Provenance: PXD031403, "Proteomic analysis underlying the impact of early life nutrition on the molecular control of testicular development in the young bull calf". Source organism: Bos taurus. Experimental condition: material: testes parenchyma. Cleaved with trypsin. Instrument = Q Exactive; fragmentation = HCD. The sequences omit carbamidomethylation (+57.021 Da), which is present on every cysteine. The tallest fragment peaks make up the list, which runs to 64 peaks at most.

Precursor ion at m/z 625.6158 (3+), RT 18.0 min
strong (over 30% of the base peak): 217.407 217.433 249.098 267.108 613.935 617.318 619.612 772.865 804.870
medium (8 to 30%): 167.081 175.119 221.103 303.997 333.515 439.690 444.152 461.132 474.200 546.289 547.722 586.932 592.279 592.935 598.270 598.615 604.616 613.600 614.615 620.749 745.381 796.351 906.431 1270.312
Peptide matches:
1. EHSEREQSM[+15.9949]QAELER: good, 90%
Modifications: oxidation on M9 | Backbone bonds with an ion: 5 of 14 | Species: Bos taurus | Stretches of unproven order: E1-H2, S3-M9, E12-E14
Explained peaks:
175.12 y1
249.10 b2-18
267.11 b2
439.69 b7-18^2
546.29 y4
617.32 y5
619.61 p-18^3
620.75 b10-18^2
745.38 y6
772.87 y13-64^2
796.35 y13-17^2
804.87 y13^2